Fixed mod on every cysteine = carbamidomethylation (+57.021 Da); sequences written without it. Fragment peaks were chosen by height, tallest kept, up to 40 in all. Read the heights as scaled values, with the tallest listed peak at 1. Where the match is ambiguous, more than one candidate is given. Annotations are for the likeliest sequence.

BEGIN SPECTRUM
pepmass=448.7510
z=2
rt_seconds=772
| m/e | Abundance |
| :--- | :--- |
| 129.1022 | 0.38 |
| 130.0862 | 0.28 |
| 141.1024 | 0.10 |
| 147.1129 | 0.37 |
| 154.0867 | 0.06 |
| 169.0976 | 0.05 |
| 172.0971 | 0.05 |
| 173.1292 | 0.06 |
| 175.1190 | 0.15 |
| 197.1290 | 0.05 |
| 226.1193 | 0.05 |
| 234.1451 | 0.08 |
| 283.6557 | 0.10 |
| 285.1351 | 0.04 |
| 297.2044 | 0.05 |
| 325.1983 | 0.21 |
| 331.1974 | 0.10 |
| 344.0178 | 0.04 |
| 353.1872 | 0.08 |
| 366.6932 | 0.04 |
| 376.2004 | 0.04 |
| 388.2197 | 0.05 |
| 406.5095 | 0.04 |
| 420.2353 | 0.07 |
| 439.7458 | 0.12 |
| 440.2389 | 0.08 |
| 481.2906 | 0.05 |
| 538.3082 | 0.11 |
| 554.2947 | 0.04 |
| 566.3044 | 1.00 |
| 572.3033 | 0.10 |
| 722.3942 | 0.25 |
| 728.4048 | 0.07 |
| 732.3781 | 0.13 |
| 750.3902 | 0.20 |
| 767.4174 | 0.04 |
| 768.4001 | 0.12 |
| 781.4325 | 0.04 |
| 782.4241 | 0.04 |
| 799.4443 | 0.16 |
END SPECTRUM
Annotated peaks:
y1 147.1129
y2 234.1451
y3 331.1974
y4 388.2197
y6 572.3033
y7 728.4048
y8 799.4443
b2 169.0976
b3 325.1983
b6 566.3044
b6^2 283.6557
b8 750.3902
y1-H2O 129.1022
y1-NH3 130.0862
y6-H2O 554.2947
y8-H2O 781.4325
b8-H2O 732.3781
b8-H2O^2 366.6932
a2 141.1024
a3 297.2044
a6 538.3082
a8 722.3942
p-H2O^2 439.7458
p-NH3^2 440.2389
Candidate sequences: {"PARPSGPSK": "high, 99%"}
Monoisotopic mass: 895.4876 Da
Mass error: -0.1 ppm
Explained intensity: 80%
Source protein: Coatomer subunit delta (ARCN1, P48444)
Protein positions: 216-224

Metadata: The sample was obtained from Homo sapiens. Ions fragmented via HCD.